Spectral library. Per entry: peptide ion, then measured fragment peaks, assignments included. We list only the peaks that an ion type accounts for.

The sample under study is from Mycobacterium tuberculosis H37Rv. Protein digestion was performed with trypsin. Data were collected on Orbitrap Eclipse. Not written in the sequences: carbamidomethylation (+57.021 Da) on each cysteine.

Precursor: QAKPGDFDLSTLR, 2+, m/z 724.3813
mz[120.08] = 22.8 [immonium F]
mz[158.09] = 14.7 [y1-NH3+]
mz[172.11] = 7.9 [a2+]
mz[175.12] = 37.2 [y1+]
mz[182.09] = 19.6 [b2-H2O+]
mz[200.10] = 7.0 [b2+]
mz[310.19] = 8.4 [b3-H2O+]
mz[311.17] = 9.4 [b3-NH3+]
mz[328.20] = 19.3 [b3+]
mz[560.79] = 7.7 [y10++]
mz[589.37] = 22.8 [y5+]
mz[597.30] = 6.7 [b6+]
mz[616.33] = 8.2 [y11-NH3++]
mz[624.83] = 11.9 [y11++]
mz[715.38] = 11.8 [precursor-H2O++]
mz[715.87] = 23.6 [precursor-NH3++]
mz[851.46] = 16.6 [y7+]
mz[1023.52] = 13.1 [y9+]
mz[1120.57] = 100.0 [y10+]
Confidence: high, 99%

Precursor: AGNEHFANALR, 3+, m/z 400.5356
mz[110.07] = 42.2 [immonium H]
mz[120.08] = 31.5 [immonium F]
mz[129.07] = 16.0 [b2+]
mz[158.09] = 15.7 [y1-NH3+]
mz[175.12] = 70.2 [y1+]
mz[271.18] = 10.3 [y2-NH3+]
mz[288.20] = 12.5 [y2+]
mz[359.24] = 10.6 [y3+]
mz[381.15] = 7.3 [int(NEH)]
mz[414.73] = 28.3 [y7++]
mz[438.17] = 7.5 [int(GNEH)]
mz[473.28] = 26.4 [y4+]
mz[544.32] = 61.7 [y5+]
mz[564.78] = 13.4 [y10++]
mz[691.39] = 100.0 [y6+]
mz[828.45] = 22.5 [y7+]
Confidence: high, 99%

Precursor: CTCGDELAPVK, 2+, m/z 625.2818
mz[129.10] = 13.0 [y1-H2O+]
mz[130.09] = 10.7 [y1-NH3+]
mz[133.04] = 20.7 [a1+]
mz[147.11] = 20.2 [y1+]
mz[234.09] = 38.0 [a2+]
mz[244.08] = 5.9 [b2-H2O+]
mz[246.18] = 11.9 [y2+]
mz[262.09] = 23.8 [b2+]
mz[314.17] = 5.9 [int(ELA)]
mz[325.23] = 4.6 [y3-H2O+]
mz[333.09] = 8.1 [int(CGD)]
mz[343.23] = 100.0 [y3+]
mz[404.11] = 9.3 [b3-H2O+]
mz[414.27] = 33.5 [y4+]
mz[422.12] = 6.2 [b3+]
mz[434.13] = 4.3 [int(TCGD)]
mz[462.13] = 8.9 [int(CGDE)]
mz[486.23] = 5.3 [y9-NH3++]
mz[494.74] = 5.7 [y9++]
mz[527.36] = 8.9 [y5+]
mz[656.39] = 11.5 [y6+]
mz[723.21] = 5.3 [b6+]
mz[828.45] = 50.6 [y8+]
mz[988.48] = 54.4 [y9+]
mz[1089.53] = 13.9 [y10+]
Confidence: high, 99%

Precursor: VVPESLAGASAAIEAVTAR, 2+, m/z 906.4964
mz[171.15] = 8.0 [a2+]
mz[175.12] = 36.3 [y1+]
mz[646.36] = 15.7 [y6+]
mz[807.43] = 22.5 [y17++]
mz[830.47] = 13.3 [y8+]
mz[901.51] = 23.6 [y9+]
mz[982.51] = 11.5 [b11+]
mz[988.54] = 40.4 [y10+]
mz[1059.58] = 22.1 [y11+]
mz[1116.60] = 100.0 [y12+]
mz[1187.64] = 75.6 [y13+]
mz[1300.71] = 16.5 [y14+]
mz[1387.77] = 13.5 [y15+]
Confidence: high, 99%

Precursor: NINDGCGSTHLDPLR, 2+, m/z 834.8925
mz[110.07] = 8.4 [immonium H]
mz[158.09] = 14.2 [y1-NH3+]
mz[175.12] = 73.8 [y1+]
mz[200.14] = 40.6 [a2+]
mz[228.13] = 16.7 [b2+]
mz[385.26] = 100.0 [y3+]
mz[426.24] = 14.3 [y7++]
mz[500.28] = 13.3 [y4+]
mz[750.43] = 9.0 [y6+]
mz[1212.58] = 11.7 [y11+]
mz[1327.60] = 7.6 [y12+]
Confidence: high, 99%